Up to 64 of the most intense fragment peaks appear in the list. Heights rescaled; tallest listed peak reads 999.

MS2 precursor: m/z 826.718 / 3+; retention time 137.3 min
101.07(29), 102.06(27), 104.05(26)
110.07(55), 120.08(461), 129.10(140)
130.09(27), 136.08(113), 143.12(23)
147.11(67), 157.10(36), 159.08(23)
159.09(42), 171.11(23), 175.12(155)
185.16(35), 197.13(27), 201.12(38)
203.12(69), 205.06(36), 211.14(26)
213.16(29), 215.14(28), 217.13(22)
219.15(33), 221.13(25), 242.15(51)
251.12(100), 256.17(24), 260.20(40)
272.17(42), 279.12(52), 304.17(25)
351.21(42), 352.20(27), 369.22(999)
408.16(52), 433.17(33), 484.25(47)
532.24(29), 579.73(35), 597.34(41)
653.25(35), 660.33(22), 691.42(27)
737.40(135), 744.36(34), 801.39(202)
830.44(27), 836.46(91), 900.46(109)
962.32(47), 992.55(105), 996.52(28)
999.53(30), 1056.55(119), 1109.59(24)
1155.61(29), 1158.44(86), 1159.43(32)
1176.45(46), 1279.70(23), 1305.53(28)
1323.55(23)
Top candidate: FMEYEM[Oxidation]DLTFVGVVGM[Oxidation]LDPPR
Confidence: 0.99
Modifications: oxidation on M6 and oxidation on M16; Matched intensity: 79%; Bonds covered: 15 of 20; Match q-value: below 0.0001; From protein: Sarcoplasmic/endoplasmic reticulum calcium ATPase 1 (Atp2a1, Q8R429); Taxon: Mus musculus; Neutral mass: 2477.132 Da
Peak assignments: 102.06 immonium E, 104.05 immonium M, 120.08 immonium F, 129.10 internal-VG-CO, 136.08 immonium Y, 157.10 internal-VG, 175.12 y1, 197.13 internal-LT-H2O, 205.06 internal-GM[Oxidation], 215.14 internal-LT, 251.12 a2, 256.17 internal-VGV, 272.17 y2, 279.12 b2, 304.17 internal-FVG, 351.21 y3-H2O, 352.20 y3-NH3, 369.22 y3, 408.16 b3, 433.17 internal-GM[Oxidation]LD, 484.25 y4, 597.34 y5, 737.40 y7-CH4SO, 744.36 y6, 801.39 y7, 836.46 y8-CH4SO, 900.46 y8, 962.32 b7, 992.55 y10-CH4SO, 999.53 y9, 1056.55 y10, 1155.61 y11, 1158.44 b9-H2O, 1176.45 b9, 1305.53 b10-H2O, 1323.55 b10

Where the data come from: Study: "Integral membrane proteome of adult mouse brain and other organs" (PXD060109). Sample: Mus musculus. Experimental condition: genotype: wild type; material: skeletal muscle; extract: integral membrane fraction (carbonate-extracted); time: adult. Peptides were generated by digestion with trypsin.